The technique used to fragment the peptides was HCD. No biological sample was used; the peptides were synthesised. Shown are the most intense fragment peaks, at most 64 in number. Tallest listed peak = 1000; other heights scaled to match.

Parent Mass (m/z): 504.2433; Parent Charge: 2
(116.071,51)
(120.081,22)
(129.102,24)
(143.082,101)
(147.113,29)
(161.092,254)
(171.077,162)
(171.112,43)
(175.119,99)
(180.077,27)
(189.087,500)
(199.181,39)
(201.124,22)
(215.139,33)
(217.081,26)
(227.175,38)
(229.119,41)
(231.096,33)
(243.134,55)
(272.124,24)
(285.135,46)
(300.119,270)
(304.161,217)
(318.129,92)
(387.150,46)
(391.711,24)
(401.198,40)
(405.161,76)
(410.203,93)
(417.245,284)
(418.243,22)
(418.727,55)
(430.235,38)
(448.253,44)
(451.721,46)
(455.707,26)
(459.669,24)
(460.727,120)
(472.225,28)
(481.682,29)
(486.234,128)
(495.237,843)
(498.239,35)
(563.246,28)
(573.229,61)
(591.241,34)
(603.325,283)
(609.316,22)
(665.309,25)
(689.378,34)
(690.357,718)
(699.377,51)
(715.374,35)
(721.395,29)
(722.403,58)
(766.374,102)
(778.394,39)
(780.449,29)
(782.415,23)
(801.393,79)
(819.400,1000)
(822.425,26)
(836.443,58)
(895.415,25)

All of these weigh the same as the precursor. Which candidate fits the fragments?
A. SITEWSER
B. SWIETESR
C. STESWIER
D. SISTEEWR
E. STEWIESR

C fits best.

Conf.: confident, 99%
Annotation: 175.119 [y1] | 304.161 [y2] | 417.245 [y3] | 603.325 [y4] | 690.357 [y5] | 819.400 [y6] | 410.203 [y6(2+)] | 460.727 [y7(2+)] | 189.087 [b2] | 318.129 [b3] | 405.161 [b4] | 591.241 [b5] | 801.393 [y6-H2O] | 401.198 [y6-H2O(2+)] | 451.721 [y7-H2O(2+)] | 171.077 [b2-H2O] | 300.119 [b3-H2O] | 387.150 [b4-H2O] | 573.229 [b5-H2O] | 161.092 [a2] | 563.246 [a5] | 495.237 [prec-H2O(2+)] | 215.139 [int. IE-CO] | 217.081 [int. ES] | 231.096 [int. TE] | 243.134 [int. IE]